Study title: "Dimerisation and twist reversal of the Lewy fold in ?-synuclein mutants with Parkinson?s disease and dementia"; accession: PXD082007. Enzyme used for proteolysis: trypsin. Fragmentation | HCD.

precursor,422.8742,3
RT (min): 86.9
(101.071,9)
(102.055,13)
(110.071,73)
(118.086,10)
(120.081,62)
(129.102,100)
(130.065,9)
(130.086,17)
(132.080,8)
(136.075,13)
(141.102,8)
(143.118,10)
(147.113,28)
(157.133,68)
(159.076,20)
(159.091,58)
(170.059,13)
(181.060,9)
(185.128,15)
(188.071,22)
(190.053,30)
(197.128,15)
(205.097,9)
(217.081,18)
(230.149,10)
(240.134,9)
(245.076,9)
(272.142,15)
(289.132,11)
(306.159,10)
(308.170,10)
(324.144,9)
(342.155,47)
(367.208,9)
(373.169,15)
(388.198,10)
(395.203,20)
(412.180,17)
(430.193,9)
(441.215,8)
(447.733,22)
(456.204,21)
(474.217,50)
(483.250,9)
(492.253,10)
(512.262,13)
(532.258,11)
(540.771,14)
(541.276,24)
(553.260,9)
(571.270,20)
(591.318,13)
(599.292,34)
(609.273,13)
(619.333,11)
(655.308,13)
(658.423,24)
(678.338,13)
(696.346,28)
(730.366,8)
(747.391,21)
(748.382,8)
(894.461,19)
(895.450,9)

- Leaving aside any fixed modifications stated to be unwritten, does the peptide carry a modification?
  Negative.

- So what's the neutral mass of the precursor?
  It comes to 1265.601 Da, via (m/z − 1.00728) × 3.

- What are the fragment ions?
  102.055	imm. E
110.071	imm. H
159.091	imm. W
205.097	y1
217.081	a2
245.076	b2
308.170	internal GLH
324.144	y2-H2O
342.155	y2
373.169	b3
388.198	y7-H2O++
395.203	internal SGLH
447.733	y8++
456.204	b4-H2O
474.217	b4
492.253	internal PSGLH
512.262	y4
553.260	b5-H2O
571.270	b5
599.292	y5
678.338	y6-H2O
696.346	y6

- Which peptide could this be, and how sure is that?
  #1 DEKTPPSGLHW | confident

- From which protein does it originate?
  Polymerase delta-interacting protein 2 (POLDIP2, Q9Y2S7), residues 358 to 368.

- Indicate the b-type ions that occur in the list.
  b2, b3, b4 and b5.